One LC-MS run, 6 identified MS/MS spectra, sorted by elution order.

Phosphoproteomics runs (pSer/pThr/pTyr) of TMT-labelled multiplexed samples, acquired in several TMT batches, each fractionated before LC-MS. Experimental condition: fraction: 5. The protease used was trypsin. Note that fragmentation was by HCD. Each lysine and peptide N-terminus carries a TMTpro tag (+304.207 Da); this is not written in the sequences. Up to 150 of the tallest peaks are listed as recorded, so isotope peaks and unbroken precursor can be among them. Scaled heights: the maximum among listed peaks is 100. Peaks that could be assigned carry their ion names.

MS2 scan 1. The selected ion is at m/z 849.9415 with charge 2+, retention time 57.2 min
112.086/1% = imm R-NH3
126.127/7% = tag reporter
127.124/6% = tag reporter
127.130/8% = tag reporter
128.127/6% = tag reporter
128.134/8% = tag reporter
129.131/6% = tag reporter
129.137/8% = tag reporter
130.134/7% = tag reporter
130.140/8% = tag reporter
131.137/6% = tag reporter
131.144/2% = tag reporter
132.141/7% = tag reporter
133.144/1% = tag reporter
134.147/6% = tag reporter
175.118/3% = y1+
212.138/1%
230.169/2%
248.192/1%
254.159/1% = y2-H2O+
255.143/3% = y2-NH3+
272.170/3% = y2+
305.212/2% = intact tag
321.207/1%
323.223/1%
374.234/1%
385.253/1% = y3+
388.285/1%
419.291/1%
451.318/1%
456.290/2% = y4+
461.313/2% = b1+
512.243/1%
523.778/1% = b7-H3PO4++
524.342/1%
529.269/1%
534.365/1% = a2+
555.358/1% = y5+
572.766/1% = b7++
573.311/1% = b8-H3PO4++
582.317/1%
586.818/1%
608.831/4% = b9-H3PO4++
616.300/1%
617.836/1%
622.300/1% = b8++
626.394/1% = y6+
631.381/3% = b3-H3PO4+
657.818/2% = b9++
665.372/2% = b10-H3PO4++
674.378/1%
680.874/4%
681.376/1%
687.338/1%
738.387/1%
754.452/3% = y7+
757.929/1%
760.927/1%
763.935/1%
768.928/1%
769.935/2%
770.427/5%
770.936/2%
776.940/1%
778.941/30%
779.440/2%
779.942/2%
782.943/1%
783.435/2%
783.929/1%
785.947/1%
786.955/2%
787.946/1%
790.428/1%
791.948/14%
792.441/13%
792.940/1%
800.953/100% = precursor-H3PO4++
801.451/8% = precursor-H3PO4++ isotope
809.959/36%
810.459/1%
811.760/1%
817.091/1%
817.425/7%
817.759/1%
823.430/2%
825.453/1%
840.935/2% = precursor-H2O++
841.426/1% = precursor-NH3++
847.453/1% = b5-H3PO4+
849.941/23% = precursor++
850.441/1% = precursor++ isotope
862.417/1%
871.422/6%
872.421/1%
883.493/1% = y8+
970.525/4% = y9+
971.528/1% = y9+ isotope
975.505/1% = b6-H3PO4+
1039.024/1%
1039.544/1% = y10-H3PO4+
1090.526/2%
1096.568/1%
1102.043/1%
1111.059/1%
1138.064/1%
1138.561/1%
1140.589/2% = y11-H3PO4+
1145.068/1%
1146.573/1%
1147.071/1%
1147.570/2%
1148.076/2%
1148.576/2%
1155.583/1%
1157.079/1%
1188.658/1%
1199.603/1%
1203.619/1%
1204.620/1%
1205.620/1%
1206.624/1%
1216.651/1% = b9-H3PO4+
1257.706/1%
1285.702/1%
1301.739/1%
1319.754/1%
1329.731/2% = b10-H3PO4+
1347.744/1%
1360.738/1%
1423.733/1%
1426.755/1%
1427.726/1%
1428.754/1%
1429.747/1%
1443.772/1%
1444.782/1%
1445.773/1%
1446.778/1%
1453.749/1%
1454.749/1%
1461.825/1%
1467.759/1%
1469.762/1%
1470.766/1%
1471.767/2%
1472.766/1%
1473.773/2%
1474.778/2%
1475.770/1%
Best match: RTS[+79.9663]SEQAVALPR, probability 0.90; RT[+79.9663]SSEQAVALPR, probability 0.10

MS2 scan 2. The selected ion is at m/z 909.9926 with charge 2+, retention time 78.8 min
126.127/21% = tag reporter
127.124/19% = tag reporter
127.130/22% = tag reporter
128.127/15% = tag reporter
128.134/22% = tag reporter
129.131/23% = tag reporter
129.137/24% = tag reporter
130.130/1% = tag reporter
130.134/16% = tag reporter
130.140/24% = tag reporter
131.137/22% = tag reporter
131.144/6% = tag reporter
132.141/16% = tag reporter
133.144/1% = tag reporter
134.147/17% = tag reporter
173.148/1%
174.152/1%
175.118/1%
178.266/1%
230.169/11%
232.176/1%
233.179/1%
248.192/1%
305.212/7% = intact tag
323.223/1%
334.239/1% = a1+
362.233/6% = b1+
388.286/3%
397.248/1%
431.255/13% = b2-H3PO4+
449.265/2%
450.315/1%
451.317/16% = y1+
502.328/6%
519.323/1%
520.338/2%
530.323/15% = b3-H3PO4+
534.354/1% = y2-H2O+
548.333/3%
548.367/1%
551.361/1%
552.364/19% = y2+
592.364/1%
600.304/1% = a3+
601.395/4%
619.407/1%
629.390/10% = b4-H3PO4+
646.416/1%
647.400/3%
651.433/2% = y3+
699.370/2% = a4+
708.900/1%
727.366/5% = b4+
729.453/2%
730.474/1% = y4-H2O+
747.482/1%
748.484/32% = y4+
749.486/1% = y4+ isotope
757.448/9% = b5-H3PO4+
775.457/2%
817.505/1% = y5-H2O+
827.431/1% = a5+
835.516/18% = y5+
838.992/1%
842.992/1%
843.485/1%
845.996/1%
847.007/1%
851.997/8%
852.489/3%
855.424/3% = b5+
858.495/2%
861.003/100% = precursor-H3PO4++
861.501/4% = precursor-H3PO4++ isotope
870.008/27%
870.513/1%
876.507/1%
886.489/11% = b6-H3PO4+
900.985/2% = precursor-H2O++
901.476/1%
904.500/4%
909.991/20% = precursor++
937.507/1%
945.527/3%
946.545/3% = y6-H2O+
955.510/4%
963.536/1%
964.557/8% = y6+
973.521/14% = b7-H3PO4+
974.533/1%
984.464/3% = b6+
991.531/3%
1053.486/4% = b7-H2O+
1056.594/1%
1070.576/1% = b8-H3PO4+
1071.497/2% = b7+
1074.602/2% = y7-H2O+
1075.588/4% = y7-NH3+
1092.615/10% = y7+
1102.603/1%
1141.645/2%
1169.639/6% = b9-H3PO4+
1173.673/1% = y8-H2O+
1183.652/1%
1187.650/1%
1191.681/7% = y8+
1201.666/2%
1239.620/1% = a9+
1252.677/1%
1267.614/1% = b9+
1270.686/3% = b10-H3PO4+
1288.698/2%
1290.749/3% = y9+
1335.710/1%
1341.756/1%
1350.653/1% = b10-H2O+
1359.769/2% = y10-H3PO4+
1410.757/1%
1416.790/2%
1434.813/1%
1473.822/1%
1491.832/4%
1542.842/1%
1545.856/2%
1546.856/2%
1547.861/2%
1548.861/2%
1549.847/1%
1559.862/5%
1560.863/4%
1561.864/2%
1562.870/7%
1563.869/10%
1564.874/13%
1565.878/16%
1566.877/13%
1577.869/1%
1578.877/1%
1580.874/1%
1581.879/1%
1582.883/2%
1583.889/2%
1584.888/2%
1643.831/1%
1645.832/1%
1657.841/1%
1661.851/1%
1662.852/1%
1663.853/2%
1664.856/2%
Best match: GS[+79.9663]VVQESPVTK, probability 0.99

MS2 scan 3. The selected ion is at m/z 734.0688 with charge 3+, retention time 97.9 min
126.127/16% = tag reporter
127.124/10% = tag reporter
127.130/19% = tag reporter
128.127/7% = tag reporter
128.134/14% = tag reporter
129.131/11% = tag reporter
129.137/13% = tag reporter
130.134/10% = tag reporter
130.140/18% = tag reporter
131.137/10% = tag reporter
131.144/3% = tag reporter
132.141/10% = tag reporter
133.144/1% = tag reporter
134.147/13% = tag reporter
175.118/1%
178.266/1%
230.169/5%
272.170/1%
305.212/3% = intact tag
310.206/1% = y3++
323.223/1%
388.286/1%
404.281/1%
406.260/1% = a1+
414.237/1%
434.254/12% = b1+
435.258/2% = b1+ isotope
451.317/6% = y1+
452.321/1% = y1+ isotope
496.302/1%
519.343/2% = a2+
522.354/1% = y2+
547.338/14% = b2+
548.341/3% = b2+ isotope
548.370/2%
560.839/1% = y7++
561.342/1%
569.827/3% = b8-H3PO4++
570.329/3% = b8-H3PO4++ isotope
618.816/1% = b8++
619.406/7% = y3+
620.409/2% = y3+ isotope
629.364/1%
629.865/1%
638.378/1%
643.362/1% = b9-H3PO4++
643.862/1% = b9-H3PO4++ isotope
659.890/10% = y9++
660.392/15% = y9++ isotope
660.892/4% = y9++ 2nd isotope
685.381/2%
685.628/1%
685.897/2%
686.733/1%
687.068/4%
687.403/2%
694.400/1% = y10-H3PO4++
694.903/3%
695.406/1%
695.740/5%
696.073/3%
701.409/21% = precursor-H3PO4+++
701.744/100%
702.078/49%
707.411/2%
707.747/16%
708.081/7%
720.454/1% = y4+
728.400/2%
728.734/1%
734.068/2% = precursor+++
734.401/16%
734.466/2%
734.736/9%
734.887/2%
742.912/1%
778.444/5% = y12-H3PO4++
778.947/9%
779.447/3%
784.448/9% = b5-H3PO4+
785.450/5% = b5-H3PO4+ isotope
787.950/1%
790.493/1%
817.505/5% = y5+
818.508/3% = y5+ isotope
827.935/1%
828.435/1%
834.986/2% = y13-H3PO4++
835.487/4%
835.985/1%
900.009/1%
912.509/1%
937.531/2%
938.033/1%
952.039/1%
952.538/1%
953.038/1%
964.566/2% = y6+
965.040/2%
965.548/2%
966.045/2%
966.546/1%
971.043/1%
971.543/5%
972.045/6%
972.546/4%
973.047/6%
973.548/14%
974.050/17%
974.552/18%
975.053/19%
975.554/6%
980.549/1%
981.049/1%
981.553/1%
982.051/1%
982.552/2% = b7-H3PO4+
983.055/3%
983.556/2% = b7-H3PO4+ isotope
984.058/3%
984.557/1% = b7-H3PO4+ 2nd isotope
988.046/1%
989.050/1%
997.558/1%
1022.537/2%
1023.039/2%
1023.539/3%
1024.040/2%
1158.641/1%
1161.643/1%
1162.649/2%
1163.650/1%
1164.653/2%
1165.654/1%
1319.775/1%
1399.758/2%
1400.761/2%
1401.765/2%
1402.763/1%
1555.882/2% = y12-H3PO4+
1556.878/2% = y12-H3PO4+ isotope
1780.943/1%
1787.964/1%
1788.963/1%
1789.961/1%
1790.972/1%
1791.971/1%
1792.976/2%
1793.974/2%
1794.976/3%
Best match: EIPAS[+79.9663]PTRFPTPAK, probability 0.99

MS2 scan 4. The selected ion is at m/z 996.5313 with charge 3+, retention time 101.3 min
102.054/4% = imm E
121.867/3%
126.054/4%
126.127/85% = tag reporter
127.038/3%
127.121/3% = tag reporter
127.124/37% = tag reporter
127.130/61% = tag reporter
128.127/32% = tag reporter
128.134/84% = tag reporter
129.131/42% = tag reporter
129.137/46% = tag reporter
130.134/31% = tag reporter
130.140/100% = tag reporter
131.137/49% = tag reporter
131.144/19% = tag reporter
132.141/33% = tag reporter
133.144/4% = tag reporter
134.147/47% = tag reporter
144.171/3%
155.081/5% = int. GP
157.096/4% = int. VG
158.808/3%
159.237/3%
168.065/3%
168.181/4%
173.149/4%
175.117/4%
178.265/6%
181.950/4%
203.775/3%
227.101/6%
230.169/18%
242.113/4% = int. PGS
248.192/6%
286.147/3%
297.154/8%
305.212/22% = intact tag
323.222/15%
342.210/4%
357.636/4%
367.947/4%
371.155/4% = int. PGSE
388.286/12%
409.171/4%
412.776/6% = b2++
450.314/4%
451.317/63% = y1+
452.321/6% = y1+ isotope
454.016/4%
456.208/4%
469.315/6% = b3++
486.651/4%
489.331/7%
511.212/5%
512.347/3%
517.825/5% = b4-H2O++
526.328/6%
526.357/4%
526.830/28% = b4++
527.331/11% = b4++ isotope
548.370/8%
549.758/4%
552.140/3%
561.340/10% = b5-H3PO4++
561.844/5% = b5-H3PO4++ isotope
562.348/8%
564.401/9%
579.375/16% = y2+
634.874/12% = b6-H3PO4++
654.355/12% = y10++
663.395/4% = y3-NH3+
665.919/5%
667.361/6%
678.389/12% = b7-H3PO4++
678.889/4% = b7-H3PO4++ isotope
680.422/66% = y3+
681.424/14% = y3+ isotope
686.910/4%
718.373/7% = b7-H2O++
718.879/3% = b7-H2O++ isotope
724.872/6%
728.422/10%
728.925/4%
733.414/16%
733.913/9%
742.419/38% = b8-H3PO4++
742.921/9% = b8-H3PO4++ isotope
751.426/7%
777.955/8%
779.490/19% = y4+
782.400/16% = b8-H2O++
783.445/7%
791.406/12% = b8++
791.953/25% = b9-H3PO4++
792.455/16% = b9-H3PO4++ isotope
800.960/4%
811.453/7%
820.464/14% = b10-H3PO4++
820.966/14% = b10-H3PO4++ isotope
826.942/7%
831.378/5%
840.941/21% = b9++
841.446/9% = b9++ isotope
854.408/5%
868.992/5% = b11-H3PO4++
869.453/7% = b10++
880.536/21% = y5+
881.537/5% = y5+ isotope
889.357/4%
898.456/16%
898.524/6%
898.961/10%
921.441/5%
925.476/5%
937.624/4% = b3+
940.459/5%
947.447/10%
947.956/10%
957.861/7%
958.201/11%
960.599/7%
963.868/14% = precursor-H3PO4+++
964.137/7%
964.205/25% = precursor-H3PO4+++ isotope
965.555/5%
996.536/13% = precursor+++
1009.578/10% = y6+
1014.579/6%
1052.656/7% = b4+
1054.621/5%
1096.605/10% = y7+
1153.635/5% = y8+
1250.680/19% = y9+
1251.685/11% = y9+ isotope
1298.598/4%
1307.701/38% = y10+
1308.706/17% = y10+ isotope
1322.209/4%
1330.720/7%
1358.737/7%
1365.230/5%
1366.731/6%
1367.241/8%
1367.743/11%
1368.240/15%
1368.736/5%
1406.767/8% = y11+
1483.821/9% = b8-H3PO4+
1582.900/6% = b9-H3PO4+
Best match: SKLDS[+79.9663]FSQVGPGSETVTQK, probability 0.98

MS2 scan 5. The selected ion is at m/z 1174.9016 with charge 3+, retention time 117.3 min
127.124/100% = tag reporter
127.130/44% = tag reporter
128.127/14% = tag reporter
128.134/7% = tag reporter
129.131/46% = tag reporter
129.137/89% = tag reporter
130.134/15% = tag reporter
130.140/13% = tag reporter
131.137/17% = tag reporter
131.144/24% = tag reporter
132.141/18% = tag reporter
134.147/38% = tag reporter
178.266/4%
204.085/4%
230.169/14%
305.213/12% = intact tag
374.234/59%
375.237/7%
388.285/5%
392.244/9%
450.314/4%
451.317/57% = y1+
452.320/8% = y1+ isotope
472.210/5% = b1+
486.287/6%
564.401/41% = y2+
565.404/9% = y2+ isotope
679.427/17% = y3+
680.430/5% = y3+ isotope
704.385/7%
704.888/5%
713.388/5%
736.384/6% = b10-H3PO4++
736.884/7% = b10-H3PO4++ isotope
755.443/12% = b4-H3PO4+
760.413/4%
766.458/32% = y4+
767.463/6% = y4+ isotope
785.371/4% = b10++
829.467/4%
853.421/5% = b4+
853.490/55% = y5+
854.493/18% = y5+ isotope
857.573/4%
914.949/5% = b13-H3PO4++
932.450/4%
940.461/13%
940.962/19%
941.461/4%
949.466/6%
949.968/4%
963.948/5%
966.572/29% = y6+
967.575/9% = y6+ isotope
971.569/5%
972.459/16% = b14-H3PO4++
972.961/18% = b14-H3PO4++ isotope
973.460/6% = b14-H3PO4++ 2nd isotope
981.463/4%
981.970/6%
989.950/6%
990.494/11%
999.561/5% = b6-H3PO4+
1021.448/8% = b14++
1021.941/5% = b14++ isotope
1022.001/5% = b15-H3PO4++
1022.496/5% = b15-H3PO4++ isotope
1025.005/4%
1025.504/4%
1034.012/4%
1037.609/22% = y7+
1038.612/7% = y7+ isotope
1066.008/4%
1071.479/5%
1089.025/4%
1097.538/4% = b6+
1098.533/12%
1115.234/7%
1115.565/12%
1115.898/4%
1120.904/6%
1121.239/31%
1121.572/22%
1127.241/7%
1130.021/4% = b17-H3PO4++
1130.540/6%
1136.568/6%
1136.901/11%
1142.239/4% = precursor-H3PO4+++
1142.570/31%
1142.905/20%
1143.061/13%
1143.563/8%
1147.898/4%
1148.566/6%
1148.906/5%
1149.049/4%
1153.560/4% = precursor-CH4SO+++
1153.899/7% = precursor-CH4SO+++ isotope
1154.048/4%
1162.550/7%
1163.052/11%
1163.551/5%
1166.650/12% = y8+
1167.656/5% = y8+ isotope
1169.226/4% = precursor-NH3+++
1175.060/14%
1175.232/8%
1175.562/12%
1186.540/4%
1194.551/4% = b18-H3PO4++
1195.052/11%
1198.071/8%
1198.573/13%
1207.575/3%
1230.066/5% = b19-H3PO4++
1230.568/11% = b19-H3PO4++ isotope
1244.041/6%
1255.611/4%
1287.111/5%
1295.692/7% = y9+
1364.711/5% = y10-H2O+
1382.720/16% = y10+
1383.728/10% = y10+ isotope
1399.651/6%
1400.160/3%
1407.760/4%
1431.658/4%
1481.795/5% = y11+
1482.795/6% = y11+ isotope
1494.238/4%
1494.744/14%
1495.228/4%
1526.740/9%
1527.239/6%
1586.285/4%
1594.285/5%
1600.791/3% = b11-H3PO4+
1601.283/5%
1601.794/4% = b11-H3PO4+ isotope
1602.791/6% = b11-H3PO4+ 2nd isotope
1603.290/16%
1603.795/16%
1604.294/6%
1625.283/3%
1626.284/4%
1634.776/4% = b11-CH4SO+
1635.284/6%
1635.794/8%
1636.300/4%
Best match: S[+79.9663]PQRPFPM[+15.9949]IDENNDVSEEALSSDIK, probability 0.95

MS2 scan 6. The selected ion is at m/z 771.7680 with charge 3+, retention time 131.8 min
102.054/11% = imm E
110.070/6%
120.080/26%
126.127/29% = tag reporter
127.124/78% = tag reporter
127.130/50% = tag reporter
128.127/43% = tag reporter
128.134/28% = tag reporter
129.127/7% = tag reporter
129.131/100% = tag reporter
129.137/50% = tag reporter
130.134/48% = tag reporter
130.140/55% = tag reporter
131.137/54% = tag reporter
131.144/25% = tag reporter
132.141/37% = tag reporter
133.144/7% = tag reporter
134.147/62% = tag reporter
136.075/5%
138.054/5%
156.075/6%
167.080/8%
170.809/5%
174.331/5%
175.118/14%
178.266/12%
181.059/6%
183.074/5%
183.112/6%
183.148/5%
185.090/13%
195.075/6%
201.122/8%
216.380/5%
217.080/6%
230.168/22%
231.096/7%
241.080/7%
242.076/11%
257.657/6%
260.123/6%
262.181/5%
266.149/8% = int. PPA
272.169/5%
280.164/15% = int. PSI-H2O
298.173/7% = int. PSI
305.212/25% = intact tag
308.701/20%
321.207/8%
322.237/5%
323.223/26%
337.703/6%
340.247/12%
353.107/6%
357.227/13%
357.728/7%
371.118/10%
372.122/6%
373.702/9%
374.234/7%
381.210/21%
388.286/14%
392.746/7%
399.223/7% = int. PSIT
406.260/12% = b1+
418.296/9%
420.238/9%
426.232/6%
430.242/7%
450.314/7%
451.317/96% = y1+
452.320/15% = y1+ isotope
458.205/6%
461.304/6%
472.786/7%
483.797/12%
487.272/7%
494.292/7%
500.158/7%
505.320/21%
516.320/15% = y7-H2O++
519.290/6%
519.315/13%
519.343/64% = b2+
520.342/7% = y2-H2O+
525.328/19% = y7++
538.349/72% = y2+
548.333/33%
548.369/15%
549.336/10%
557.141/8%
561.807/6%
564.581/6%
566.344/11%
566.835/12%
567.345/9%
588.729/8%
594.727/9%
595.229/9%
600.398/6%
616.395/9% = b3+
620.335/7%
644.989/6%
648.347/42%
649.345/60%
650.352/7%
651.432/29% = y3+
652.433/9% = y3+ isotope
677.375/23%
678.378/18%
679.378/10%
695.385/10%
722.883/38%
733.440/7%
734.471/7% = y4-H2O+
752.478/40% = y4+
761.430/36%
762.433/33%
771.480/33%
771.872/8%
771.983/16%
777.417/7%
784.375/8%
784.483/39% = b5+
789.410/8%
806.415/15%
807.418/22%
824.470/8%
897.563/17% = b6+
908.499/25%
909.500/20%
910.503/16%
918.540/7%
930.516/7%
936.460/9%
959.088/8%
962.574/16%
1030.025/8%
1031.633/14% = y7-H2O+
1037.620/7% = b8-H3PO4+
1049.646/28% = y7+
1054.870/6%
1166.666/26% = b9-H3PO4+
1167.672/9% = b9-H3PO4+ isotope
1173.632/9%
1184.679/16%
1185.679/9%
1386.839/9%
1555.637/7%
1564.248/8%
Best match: TLPPAIS[+79.9663]AEPSITLSK, probability 0.99